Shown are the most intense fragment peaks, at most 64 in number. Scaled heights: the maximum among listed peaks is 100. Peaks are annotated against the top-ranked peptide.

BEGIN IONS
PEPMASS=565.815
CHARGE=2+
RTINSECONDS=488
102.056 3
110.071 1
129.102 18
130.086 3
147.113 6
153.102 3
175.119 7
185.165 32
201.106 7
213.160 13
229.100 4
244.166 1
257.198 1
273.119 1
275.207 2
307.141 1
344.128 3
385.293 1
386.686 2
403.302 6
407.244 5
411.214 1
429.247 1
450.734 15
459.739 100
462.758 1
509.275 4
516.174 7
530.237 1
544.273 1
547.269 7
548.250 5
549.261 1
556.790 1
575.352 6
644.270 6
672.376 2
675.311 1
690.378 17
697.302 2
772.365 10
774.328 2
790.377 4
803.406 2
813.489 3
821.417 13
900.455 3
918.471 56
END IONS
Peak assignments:
129.102 y1-H2O
130.086 y1-NH3
147.113 y1
185.165 a2
201.106 int. PM-CO
213.160 b2
229.100 int. PM
257.198 y2-H2O
275.207 y2
344.128 int. PMD
385.293 y3-H2O
403.302 y3
411.214 y7 2+
429.247 int. GDKK
450.734 y8-H2O 2+
459.739 y8 2+
509.275 y9 2+
516.174 int. PMDGD
575.352 y5
644.270 int. PMDGDK
690.378 y6
803.406 y7-H2O
821.417 y7
900.455 y8-H2O
918.471 y8
First choice: IVPMDGDKKK
Confidence: 99%
Other candidates: none found
Formula: C49H87N13O15S; Share of listed intensity explained: 83%; Backbone bonds with an ion: 8 of 9; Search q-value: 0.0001; Species: Akkermansia muciniphila; Observed mass: 1129.615 Da

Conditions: The sample comes from Akkermansia muciniphila ATCC BAA-835. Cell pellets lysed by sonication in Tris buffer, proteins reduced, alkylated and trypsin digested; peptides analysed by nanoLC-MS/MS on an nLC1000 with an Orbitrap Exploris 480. The sample: strain: MucT (ATCC BAA-835); material: cells; medium: basal medium; treatment: vehicle control; time: 21 h. The proteins had been digested by trypsin. Fragment spectra were generated by HCD and measured on Orbitrap Exploris 480.